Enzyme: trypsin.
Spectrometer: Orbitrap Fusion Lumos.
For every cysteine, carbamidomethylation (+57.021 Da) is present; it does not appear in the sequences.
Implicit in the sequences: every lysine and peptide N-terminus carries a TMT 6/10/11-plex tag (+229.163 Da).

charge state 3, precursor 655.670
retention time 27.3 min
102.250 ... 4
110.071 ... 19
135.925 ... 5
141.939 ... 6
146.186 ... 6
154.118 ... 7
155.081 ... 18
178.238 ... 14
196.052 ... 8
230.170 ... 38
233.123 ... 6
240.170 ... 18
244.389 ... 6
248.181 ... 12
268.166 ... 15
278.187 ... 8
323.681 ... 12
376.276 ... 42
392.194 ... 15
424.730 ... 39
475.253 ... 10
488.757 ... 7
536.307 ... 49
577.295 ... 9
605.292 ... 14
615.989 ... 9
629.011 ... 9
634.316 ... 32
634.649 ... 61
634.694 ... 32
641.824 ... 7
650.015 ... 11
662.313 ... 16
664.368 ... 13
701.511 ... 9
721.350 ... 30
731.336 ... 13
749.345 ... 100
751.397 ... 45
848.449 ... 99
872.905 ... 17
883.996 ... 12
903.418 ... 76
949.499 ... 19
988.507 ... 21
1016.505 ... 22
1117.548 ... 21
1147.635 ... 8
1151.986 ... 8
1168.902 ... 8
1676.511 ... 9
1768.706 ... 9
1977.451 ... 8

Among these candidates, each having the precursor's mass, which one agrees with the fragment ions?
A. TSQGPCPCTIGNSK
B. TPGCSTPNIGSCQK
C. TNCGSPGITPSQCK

(C)

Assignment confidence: 0.99
Assignments:
376.28 y1
536.31 y2
664.37 y3
751.40 y4
848.45 y5
424.73 y5++
949.50 y6
475.25 y6++
605.29 b3
662.31 b4
749.35 b5
903.42 b7
1016.51 b8
1117.55 b9
731.34 b5-H2O
577.30 a3
634.32 a4
721.35 a5
988.51 a8
155.08 PG internal
268.17 PGI internal
230.17 cleaved tag